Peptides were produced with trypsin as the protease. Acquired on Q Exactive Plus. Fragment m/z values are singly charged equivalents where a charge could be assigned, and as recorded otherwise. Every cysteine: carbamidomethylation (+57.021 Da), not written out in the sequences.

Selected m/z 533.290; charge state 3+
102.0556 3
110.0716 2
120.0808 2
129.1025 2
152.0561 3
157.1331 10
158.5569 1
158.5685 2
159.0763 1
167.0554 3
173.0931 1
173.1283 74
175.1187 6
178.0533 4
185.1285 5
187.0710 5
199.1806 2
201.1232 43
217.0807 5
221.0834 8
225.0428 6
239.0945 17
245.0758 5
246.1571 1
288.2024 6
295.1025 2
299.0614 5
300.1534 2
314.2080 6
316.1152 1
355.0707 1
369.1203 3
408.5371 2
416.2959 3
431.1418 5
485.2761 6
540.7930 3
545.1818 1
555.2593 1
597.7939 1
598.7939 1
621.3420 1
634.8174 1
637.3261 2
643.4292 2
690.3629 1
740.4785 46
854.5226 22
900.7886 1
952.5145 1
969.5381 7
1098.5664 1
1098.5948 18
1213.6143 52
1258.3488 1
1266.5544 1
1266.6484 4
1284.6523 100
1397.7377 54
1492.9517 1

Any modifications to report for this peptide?
The answer is no.

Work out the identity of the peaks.
Imm-E 102.06; int IA-CO 157.13; int AD-CO 159.08; a2 173.13; y1 175.12; int IA 185.13; int AD 187.07; b2 201.12; int DE-CO 217.08; int DE 245.08; y2 288.20; int IAD 300.15; b3 314.21; int ADE 316.12; y3 416.30; int ADED 431.14; y8^2 485.28; y9-H2O^2 540.79; y10-NH3^2 598.79; y5 643.43; y12-H2O^2 690.36; y6 740.48; y7 854.52; y8-NH3 952.51; y8 969.54; y9 1098.59; y10 1213.61; y11-H2O 1266.65; y11 1284.65; y12 1397.74

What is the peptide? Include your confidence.
SLIADEDNPNLKLR
Confidence in the match: confident

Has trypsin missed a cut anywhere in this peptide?
1 skipped, after K12.